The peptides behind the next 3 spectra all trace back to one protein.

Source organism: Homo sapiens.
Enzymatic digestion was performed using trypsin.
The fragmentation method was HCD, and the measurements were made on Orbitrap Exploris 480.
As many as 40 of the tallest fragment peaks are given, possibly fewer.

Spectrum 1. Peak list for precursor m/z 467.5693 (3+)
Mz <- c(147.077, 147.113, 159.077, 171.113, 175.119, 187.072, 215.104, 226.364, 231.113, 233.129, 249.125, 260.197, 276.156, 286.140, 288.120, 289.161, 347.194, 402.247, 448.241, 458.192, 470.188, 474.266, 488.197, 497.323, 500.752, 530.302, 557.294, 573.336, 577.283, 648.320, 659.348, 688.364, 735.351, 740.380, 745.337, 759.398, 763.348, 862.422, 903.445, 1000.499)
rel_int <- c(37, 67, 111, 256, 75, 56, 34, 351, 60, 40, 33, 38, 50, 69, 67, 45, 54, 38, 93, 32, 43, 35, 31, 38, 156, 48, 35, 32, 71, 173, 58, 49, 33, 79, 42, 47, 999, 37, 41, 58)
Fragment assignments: 175.119 = y1 +R | 289.161 = y2 +N | 740.380 = y6 | 903.445 = y7 +Y | 1000.499 = y8 +P | 500.752 = y8++ | 557.294 = y9++ +L | 159.077 = b2 +TG | 288.120 = b3 +E
Leading candidate: TGELPYSHINNR [almost certain]

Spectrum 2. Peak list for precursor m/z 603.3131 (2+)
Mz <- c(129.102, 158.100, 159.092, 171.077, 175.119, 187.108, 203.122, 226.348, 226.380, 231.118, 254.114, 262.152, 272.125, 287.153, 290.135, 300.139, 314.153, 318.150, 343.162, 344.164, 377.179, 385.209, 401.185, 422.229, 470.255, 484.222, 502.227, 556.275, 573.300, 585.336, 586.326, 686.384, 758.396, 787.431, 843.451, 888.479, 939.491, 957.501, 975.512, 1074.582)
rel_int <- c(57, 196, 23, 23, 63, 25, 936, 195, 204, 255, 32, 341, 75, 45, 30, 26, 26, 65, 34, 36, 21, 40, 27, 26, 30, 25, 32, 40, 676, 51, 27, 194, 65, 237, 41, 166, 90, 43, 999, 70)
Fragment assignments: 175.119 = y1 +R | 262.152 = y2 +S | 377.179 = y3 +D | 573.300 = y5 +PV | 287.153 = y5++ | 686.384 = y6 +L | 787.431 = y7 +T | 888.479 = y8 +T | 975.512 = y9 +S | 1074.582 = y10 +V | 231.118 = b2 +MV | 318.150 = b3 +S | 556.275 = y5-NH3 | 957.501 = y9-H2O | 300.139 = b3-H2O | 401.185 = b4-H2O | 203.122 = a2 | 187.108 = internal VS | 272.125 = internal STT-H2O | 290.135 = internal STT
Leading candidate: MVSTTLPVDSR [almost certain]

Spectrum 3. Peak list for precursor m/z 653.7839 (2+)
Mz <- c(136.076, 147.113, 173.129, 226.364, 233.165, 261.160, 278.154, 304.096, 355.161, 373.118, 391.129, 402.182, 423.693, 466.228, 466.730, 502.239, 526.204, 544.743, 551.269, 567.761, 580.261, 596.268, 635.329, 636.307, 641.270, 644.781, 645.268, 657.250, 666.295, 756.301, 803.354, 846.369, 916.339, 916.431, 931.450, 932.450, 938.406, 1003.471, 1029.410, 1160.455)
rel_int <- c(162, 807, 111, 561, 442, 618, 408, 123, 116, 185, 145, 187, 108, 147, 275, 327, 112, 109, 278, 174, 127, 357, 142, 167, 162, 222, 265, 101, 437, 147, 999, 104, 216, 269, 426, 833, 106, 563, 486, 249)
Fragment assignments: 147.113 = y1 +K | 278.154 = y2 +M | 551.269 = y4 +C[Carbamidomethyl]L | 666.295 = y5 +D | 803.354 = y6 +H | 402.182 = y6++ | 916.431 = y7 +L | 1003.471 = y8 +S | 502.239 = y8++ | 567.761 = y9++ +M | 596.268 = y10++ +G | 304.096 = b3 +N[Deamidated]GM | 391.129 = b4 +S | 641.270 = b6 +LH | 756.301 = b7 +D | 1029.410 = b9 +C[Carbamidomethyl]L | 1160.455 = b10 +M | 373.118 = b4-H2O | 644.781 = p-H2O++ | 645.268 = p-NH3++ | 526.204 = internal LHDC[Carbamidomethyl]
Leading candidate: N[Deamidated]GMSLHDC[Carbamidomethyl]LMK [almost certain]

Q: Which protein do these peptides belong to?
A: RAF proto-oncogene serine/threonine-protein kinase (RAF1, P04049).

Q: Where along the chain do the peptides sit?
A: NGMSLHDCLMK (74-84), MVSTTLPVDSR (265-275), TGELPYSHINNR (543-554).

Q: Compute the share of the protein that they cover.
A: The coverage comes to 34 of 648 residues, or 5%.